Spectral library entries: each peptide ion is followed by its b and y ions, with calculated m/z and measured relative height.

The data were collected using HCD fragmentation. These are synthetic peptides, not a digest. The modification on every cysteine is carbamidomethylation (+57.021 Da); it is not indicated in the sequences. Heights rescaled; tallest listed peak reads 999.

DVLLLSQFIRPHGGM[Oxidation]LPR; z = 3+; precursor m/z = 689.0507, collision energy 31
BEGIN PEAKS
175.119 = 28 <y1>,
215.103 = 641 <b2>,
272.172 = 18 <y2>,
328.187 = 821 <b3>,
440.727 = 11 <y8++>,
441.271 = 297 <b4>,
518.777 = 111 <y9++>,
554.355 = 51 <b5>,
575.319 = 96 <y10++>,
589.313 = 10 <y5>,
646.334 = 16 <y6>,
648.853 = 160 <y11++>,
712.883 = 204 <y12++>,
756.399 = 999 <y13++>,
783.393 = 16 <y7>,
812.941 = 965 <y14++>,
869.483 = 543 <y15++>,
880.446 = 40 <y8>,
916.514 = 9 <b8>,
926.025 = 244 <y16++>
END PEAKS

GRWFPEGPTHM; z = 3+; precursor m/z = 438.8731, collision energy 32
BEGIN PEAKS
150.058 = 95 <y1>,
214.130 = 176 <b2>,
243.112 = 99 <y4++>,
271.623 = 49 <y5++>,
287.117 = 370 <y2>,
322.669 = 78 <b5++>,
384.671 = 79 <y7++>,
388.165 = 93 <y3>,
400.209 = 145 <b3>,
485.218 = 110 <y4>,
542.239 = 484 <y5>,
547.278 = 999 <b4>,
671.282 = 138 <y6>,
768.334 = 106 <y7>,
773.373 = 52 <b6>
END PEAKS

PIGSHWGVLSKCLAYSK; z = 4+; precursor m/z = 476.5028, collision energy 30
BEGIN PEAKS
147.113 = 650 <y1>,
199.108 = 87 <y3++>,
211.144 = 562 <b2>,
234.145 = 537 <y2>,
246.632 = 145 <b5++>,
268.166 = 100 <b3>,
339.672 = 182 <b6++>,
355.198 = 215 <b4>,
368.182 = 288 <b7++>,
371.184 = 214 <y6++>,
397.208 = 512 <y3>,
417.716 = 233 <b8++>,
435.231 = 185 <y7++>,
441.561 = 107 <b12+++>,
468.245 = 875 <y4>,
471.252 = 185 <y12+++>,
474.259 = 255 <b9++>,
478.747 = 224 <y8++>,
479.255 = 93 <b13+++>,
492.257 = 739 <b5>,
516.938 = 255 <y13+++>,
517.775 = 110 <b10++>,
535.289 = 335 <y9++>,
545.949 = 101 <y14+++>,
557.289 = 112 <b15+++>,
564.956 = 999 <y15+++>,
581.329 = 629 <y5>,
581.822 = 138 <b11++>,
584.823 = 132 <y10++>,
586.299 = 132 <b16+++>,
602.650 = 690 <y16+++>,
613.334 = 710 <y11++>,
706.374 = 401 <y12++>,
741.360 = 991 <y6>,
753.898 = 118 <b14++>,
834.426 = 235 <b8>,
835.430 = 135 <b15++>,
846.930 = 126 <y15++>,
869.455 = 136 <y7>,
947.510 = 113 <b9>,
956.487 = 251 <y8>,
1034.542 = 76 <b10>,
1069.571 = 72 <y9>
END PEAKS

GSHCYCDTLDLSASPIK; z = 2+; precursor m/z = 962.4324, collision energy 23
BEGIN PEAKS
147.113 = 32 <y1>,
282.120 = 252 <b3>,
357.250 = 227 <y3>,
442.150 = 247 <b4>,
444.282 = 150 <y4>,
515.319 = 61 <y5>,
602.351 = 152 <y6>,
605.214 = 171 <b5>,
605.219 = 171 <b10++>,
715.435 = 202 <y7>,
765.244 = 94 <b6>,
821.876 = 34 <y14++>,
830.462 = 103 <y8>,
832.838 = 19 <b15++>,
880.271 = 128 <b7>,
889.380 = 22 <b16++>,
890.406 = 999 <y15++>,
933.922 = 92 <y16++>,
943.546 = 60 <y9>,
981.319 = 33 <b8>,
1044.594 = 188 <y10>,
1094.403 = 88 <b9>,
1159.620 = 79 <y11>,
1209.430 = 164 <b10>,
1319.651 = 214 <y12>,
1322.514 = 91 <b11>,
1480.583 = 56 <b13>,
1482.714 = 141 <y13>,
1567.615 = 79 <b14>,
1642.745 = 121 <y14>
END PEAKS

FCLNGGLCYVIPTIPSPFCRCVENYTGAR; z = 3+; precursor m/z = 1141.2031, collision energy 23
BEGIN PEAKS
308.106 = 70 <b2>,
421.190 = 36 <b3>,
535.233 = 47 <b4>,
535.240 = 47 <y9++>,
762.360 = 54 <b7>,
815.367 = 42 <y13++>,
858.883 = 26 <y14++>,
907.409 = 461 <y15++>,
922.391 = 26 <b8>,
963.951 = 25 <y16++>,
1063.001 = 999 <y18++>,
1069.473 = 30 <y9>,
1119.543 = 282 <y19++>,
1169.078 = 133 <y20++>,
1184.523 = 73 <b10>,
1250.609 = 89 <y21++>,
1297.607 = 199 <b11>,
1330.625 = 178 <y22++>,
1387.167 = 51 <y23++>,
1415.677 = 54 <y24++>,
1444.188 = 73 <y25++>,
1501.209 = 73 <y26++>,
1557.752 = 47 <y27++>,
1608.791 = 28 <b14>
END PEAKS

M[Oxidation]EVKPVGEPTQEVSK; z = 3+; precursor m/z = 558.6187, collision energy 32
BEGIN PEAKS
147.113 = 74 <y1>,
234.145 = 144 <y2>,
277.085 = 108 <b2>,
301.154 = 11 <b5++>,
333.213 = 92 <y3>,
346.185 = 10 <y6++>,
350.689 = 14 <b6++>,
376.154 = 178 <b3>,
379.199 = 21 <b7++>,
394.711 = 999 <y7++>,
443.721 = 90 <b8++>,
459.232 = 5 <y8++>,
462.256 = 88 <y4>,
492.247 = 31 <b9++>,
504.249 = 24 <b4>,
537.277 = 308 <y10++>,
542.771 = 10 <b10++>,
585.804 = 76 <y11++>,
590.314 = 158 <y5>,
601.301 = 11 <b5>,
606.800 = 5 <b11++>,
649.851 = 69 <y12++>,
671.321 = 17 <b12++>,
691.362 = 280 <y6>,
699.385 = 26 <y13++>,
700.370 = 64 <b6>,
757.391 = 78 <b7>,
763.907 = 17 <y14++>,
788.415 = 797 <y7>,
886.434 = 151 <b8>,
917.457 = 20 <y8>,
974.479 = 103 <y9>,
1073.547 = 10 <y10>,
1170.600 = 71 <y11>
END PEAKS

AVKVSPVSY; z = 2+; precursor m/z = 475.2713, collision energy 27
BEGIN PEAKS
171.113 = 70 <b2>,
182.081 = 703 <y1>,
243.158 = 5 <b5++>,
269.113 = 999 <y2>,
291.684 = 127 <b6++>,
299.208 = 30 <b3>,
341.218 = 13 <b7++>,
368.182 = 8 <y3>,
384.734 = 48 <b8++>,
398.276 = 112 <b4>,
465.234 = 94 <y4>,
485.308 = 194 <b5>,
552.266 = 28 <y5>,
582.361 = 113 <b6>,
681.429 = 555 <b7>,
768.461 = 226 <b8>,
779.430 = 205 <y7>,
878.498 = 16 <y8>
END PEAKS

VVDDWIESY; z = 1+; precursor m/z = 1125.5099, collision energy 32
BEGIN PEAKS
182.081 = 89 <y1>,
199.144 = 493 <b2>,
269.113 = 116 <y2>,
314.171 = 210 <b3>,
398.156 = 18 <y3>,
429.198 = 999 <b4>,
511.240 = 14 <y4>,
615.277 = 460 <b5>,
728.361 = 107 <b6>,
857.404 = 29 <b7>,
944.436 = 4 <b8>
END PEAKS

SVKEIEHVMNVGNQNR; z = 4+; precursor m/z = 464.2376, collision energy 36
BEGIN PEAKS
175.119 = 544 <y1>,
187.108 = 189 <b2>,
289.162 = 233 <y2>,
412.219 = 999 <b7++>,
417.220 = 410 <y3>,
444.245 = 191 <b4>,
461.753 = 332 <b8++>,
527.273 = 142 <b9++>,
531.263 = 714 <y4>,
584.295 = 427 <b10++>,
584.786 = 97 <y10++>,
588.285 = 424 <y5>,
686.372 = 208 <b6>,
823.431 = 290 <b7>,
922.499 = 68 <b8>
END PEAKS